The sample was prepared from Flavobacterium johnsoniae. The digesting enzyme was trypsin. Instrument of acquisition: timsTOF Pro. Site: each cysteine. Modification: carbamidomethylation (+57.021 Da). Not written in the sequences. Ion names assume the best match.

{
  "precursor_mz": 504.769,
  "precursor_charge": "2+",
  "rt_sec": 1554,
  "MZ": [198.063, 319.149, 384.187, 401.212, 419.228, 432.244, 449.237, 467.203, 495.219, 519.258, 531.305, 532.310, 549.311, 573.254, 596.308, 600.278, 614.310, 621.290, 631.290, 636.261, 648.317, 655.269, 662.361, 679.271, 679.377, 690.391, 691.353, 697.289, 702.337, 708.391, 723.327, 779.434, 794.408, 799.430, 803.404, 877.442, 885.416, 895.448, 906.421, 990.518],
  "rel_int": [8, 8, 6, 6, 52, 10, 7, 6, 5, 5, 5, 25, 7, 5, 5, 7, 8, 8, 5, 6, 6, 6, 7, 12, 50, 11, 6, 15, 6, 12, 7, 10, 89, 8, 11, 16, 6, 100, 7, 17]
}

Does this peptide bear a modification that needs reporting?
No reportable modification.

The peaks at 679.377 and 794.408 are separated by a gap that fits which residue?
They sit 115.031 apart, and that matches aspartate (D) (residue mass 115.027).

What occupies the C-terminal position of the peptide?
Lysine (K).

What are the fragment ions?
419.228: y4
532.310: y5
679.377: y6
794.408: y7
895.448: y8
401.212: y4-H2O
662.361: y6-NH3
877.442: y8-H2O

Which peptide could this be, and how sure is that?
ITDFIGSQK
Probability: 99%

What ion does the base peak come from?
The peak at m/z 895.448 is the ion y8, which here means the last 8 residues (TDFIGSQK), charge 1+.

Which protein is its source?
DNA segregation ATPase FtsK/SpoIIIE, S-DNA-T family (SAMN05444388_106152, A0A1M5Q2U8), residues 707 to 715.

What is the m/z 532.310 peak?
The peak at m/z 532.310 is the ion y5, which here means the last 5 residues (IGSQK), charge 1+.